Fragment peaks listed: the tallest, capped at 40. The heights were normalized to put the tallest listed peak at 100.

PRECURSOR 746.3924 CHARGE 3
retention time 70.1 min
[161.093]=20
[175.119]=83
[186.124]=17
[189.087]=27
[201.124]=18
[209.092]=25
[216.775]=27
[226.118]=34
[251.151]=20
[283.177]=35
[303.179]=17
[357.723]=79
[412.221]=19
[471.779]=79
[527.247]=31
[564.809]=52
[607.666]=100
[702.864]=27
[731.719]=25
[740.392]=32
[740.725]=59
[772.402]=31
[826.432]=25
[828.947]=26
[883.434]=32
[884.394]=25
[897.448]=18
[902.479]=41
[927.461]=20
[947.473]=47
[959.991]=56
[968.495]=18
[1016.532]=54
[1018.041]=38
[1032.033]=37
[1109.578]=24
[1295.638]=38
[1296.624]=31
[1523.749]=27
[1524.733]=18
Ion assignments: 175.119 = y1; 357.723 = y6 2+; 471.779 = y8 2+; 564.809 = y10 2+; 702.864 = y12 2+; 968.495 = y16 2+; 189.087 = b2; 1109.578 = b9; 1295.638 = b11; 1523.749 = b13; 897.448 = b15 2+; 1032.033 = b18 2+; 772.402 = y13-NH3 2+; 828.947 = y14-NH3 2+; 902.479 = y15-NH3 2+; 959.991 = y16-NH3 2+; 1016.532 = y17-NH3 2+; 161.093 = a2; 740.392 = p-H2O 3+; 740.725 = p-NH3 3+
Peptide call: STLDFIRFEGEVENRGLVR
Conf.: strong
Could also be: none
PTMs: none
Formula: C98H157N29O31
Precursor mass error: -2.1 ppm
Matched intensity: 58%
Backbone bonds with an ion: 8 of 18
From protein: A-kinase anchoring protein 17A (Akap17a, A0AAA9WW07)
Position in protein: 74-92
Precursor neutral mass: 2236.155 Da

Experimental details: Species of origin: Mus musculus. Recorded for this sample: strain: NRAS-mutated mouse melanoma cells; material: cultured melanoma cells; medium: HAM F-12 with 10% fetal bovine serum; extract: anti-ARAF immunoprecipitation, on-bead tryptic digest. Peptides were produced with trypsin as the protease. Precursors were fragmented using HCD; instrument: Q Exactive HF-X.